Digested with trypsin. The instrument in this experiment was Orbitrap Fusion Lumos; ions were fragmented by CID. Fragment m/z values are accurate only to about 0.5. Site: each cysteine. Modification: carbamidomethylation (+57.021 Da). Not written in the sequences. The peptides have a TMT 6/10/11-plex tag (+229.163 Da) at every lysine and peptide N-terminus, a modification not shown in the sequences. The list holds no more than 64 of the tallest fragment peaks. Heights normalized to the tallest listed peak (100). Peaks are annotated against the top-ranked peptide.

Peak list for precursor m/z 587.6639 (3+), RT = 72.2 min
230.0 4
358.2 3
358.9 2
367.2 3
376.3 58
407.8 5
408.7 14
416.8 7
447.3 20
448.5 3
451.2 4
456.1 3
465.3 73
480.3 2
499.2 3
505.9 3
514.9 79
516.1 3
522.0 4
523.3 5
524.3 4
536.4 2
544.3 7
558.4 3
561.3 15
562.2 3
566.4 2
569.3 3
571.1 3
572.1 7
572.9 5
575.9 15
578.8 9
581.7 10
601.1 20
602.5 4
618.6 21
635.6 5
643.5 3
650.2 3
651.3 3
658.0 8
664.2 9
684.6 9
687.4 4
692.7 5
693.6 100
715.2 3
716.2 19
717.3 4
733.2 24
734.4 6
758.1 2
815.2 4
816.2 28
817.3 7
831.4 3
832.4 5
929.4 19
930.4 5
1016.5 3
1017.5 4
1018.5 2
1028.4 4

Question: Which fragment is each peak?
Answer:
  376.3 y1 +K
  447.3 y2 +A
  561.3 y3 +N
  618.6 y4 +G
  733.2 y5 +D
  832.4 y6 +V
  416.8 y6(2+)
  602.5 y9(2+) +EEI
  558.4 b4
  687.4 b5 +E
  816.2 b6 +E
  408.7 b6(2+)
  929.4 b7 +I
  465.3 b7(2+)
  514.9 b8(2+) +V
  693.6 b12(2+)
  544.3 y3-17
  716.2 y5-17
  684.6 b12-18(2+)
  601.1 b10(2+) or y4-17
  581.7 parent-18(3+)
  562.2 y3 isotope
  717.3 y5-17 isotope
  734.4 y5 isotope
  817.3 b6 isotope
  930.4 b7 isotope

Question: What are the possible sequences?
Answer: SIGAEEIVDGNAK
Estimated probability: 99%

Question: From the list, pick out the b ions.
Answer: b4, b5, b6, b7, b8 and b12.